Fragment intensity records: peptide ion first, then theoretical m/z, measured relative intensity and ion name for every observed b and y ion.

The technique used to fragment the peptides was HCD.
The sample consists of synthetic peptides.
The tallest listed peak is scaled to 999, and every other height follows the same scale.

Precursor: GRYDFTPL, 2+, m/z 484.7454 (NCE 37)
132.1019; 80 = y1
214.1299; 70 = b2
229.1547; 999 = y2
377.1932; 30 = b3
492.2201; 649 = b4
639.2885; 240 = b5
740.3362; 160 = b6

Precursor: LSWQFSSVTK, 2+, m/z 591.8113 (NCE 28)
147.1128; 180 = y1
201.1234; 260 = b2
248.1605; 150 = y2
434.2609; 50 = y4
491.7533; 420 = y8 2+
521.2930; 290 = y5
535.2693; 50 = y9 2+
668.3614; 999 = y6
796.4199; 899 = y7
982.4993; 539 = y8
1069.5312; 529 = y9

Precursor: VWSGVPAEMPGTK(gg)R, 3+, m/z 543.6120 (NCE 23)
286.1550; 260 = b2
336.6930; 509 = y5 2+
373.1870; 30 = b3
402.2133; 130 = y6 2+
430.2085; 20 = b4
529.2769; 170 = b5
550.7795; 869 = y9 2+
575.3260; 70 = y4
600.3137; 20 = y10 2+
628.8244; 40 = y11 2+
672.3787; 999 = y5
765.3801; 140 = y13 2+
803.4193; 70 = y6
826.4094; 260 = b8
932.4619; 50 = y7
957.4499; 90 = b9
1100.5518; 110 = y9

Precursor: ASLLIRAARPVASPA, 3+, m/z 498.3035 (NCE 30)
159.0764; 30 = b2
187.1077; 380 = y2
274.1397; 30 = y3
476.8062; 10 = b9 2+
554.8329; 60 = y11 2+
574.8668; 80 = b11 2+
610.3853; 120 = b12 2+
611.3749; 140 = y12 2+
653.9013; 999 = b13 2+
667.9170; 220 = y13 2+
697.3992; 10 = y7
702.4277; 20 = b14 2+
711.4330; 150 = y14 2+